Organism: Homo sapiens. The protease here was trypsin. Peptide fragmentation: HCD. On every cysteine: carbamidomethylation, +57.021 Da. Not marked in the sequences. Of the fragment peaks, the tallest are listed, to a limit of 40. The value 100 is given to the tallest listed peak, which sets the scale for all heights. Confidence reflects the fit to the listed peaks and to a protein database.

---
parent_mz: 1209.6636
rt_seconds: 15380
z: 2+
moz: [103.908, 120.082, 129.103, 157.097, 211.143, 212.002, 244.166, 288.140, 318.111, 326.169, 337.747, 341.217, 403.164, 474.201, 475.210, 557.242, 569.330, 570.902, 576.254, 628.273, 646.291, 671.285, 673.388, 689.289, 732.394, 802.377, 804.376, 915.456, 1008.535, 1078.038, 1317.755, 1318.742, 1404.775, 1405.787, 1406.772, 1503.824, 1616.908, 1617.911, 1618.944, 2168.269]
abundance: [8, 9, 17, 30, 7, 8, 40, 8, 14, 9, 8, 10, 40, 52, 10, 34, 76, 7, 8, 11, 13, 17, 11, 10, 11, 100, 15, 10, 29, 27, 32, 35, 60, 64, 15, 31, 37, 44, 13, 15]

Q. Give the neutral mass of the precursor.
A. By the relation M = (m/z − 1.00728) × 2, M is 2417.313 Da.

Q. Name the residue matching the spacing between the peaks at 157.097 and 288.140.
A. Peak-to-peak difference 131.043; matches methionine (M), residue mass 131.040.

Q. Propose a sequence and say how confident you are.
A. [Carbamyl]-IMDATNILVSPLVYLYPDIPK
Match probability: 99%

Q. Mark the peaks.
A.
- 802.377: b7
- 569.330: y5
- 1405.787: y12 isotope
- 1404.775: y12
- 474.201: b4
- 1617.911: y14 isotope
- 403.164: b3
- 244.166: y2
- 1616.908: y14
- 557.242: b5-H2O
- 1317.755: y11
- 1503.824: y13
- 157.097: b1
- 1008.535: y8
- 129.103: a1
- 671.285: b6-H2O
- 318.111: int MDA
- 732.394: y6
- 689.289: b6
- 341.217: int NIL
- 915.456: b8
- 326.169: int PDI
- 288.140: b2
- 211.143: int PL

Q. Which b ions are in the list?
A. b1, b2, b3, b4, b6, b7 and b8.